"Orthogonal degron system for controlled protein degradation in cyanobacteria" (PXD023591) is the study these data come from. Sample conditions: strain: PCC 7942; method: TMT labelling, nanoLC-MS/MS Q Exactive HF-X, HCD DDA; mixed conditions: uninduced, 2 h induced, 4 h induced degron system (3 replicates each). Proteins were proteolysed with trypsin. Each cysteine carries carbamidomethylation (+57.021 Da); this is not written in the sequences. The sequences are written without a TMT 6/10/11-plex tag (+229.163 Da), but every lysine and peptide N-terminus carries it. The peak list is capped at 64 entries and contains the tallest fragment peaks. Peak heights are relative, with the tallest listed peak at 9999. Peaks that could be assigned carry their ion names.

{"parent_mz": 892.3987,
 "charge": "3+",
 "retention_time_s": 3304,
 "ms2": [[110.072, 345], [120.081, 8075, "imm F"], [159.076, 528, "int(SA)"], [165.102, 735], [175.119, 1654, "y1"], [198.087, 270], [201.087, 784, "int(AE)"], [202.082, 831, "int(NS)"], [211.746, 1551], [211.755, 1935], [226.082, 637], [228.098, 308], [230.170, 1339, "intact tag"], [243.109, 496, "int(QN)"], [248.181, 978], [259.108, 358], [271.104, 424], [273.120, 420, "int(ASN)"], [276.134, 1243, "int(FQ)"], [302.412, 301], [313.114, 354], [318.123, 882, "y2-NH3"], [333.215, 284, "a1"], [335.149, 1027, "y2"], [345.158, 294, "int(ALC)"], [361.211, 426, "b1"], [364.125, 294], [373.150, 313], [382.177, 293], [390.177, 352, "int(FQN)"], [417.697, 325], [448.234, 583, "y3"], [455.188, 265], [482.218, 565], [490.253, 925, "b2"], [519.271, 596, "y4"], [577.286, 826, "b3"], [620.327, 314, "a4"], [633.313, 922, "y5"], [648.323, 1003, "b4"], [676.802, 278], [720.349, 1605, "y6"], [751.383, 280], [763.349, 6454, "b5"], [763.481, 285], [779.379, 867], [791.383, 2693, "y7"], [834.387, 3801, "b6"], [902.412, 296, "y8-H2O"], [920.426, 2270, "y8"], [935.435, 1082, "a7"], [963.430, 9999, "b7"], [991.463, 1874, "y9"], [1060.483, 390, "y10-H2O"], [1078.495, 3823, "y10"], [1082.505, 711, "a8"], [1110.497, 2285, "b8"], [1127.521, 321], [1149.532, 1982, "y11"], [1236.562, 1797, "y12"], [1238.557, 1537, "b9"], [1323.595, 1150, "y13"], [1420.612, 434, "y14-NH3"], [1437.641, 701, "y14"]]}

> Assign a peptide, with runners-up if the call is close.
MESADAEFQNSSASAEASNALCR
P(correct): 0.99

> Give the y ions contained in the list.
y1, y2, y3, y4, y5, y6, y7, y8, y9, y10, y11, y12, y13 and y14.